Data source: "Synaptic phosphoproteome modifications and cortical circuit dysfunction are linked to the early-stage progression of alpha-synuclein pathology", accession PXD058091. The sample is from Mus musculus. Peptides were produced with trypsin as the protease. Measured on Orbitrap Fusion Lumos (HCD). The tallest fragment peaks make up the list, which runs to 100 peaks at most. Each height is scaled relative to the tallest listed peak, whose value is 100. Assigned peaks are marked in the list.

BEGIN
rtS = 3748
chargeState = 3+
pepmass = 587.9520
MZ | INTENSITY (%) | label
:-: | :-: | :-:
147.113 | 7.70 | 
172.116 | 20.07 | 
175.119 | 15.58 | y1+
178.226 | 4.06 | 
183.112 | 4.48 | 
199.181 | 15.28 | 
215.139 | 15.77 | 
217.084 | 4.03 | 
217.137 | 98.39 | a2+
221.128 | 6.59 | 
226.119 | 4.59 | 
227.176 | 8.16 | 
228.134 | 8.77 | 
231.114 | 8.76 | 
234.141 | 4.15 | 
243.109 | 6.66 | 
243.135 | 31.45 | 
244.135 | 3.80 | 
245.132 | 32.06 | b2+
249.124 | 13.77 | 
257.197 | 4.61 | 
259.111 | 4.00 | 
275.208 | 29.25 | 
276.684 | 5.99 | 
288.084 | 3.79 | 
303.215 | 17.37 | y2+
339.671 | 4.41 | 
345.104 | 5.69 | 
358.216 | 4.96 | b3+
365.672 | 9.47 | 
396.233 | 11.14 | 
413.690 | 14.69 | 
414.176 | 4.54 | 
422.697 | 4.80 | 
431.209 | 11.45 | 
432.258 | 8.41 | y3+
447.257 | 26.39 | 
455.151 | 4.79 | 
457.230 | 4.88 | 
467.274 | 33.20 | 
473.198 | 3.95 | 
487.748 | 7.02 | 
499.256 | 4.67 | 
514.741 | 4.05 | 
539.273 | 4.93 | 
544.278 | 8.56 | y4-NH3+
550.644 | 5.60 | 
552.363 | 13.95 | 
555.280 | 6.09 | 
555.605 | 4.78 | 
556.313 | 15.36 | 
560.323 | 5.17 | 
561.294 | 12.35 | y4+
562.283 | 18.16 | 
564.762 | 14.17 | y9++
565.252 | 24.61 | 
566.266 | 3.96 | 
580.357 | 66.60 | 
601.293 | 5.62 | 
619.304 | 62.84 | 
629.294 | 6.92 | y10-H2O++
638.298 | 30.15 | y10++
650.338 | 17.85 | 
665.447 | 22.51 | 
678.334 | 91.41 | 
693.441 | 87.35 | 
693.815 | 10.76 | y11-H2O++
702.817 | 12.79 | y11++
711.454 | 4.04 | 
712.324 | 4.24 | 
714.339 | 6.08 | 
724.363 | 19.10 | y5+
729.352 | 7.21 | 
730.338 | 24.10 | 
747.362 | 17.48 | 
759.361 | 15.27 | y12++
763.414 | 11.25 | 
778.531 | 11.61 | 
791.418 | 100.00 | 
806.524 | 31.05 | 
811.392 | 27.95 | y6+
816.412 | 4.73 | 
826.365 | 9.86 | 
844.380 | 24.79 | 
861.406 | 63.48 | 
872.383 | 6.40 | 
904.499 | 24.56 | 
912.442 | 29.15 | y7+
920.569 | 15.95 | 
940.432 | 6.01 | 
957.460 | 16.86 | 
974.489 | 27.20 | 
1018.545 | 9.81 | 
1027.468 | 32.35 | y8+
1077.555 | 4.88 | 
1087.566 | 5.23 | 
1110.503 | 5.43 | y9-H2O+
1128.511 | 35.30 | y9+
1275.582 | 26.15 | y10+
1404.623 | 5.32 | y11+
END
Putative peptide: MLLEFTDTSYEEKR
How sure: 0.99
Calculated monoisotopic mass: 1760.8291 Da
Mass error: +2.9 ppm
Intensity explained: 27%
Backbone bonds with an ion: 12 of 13
Taxon: Mus musculus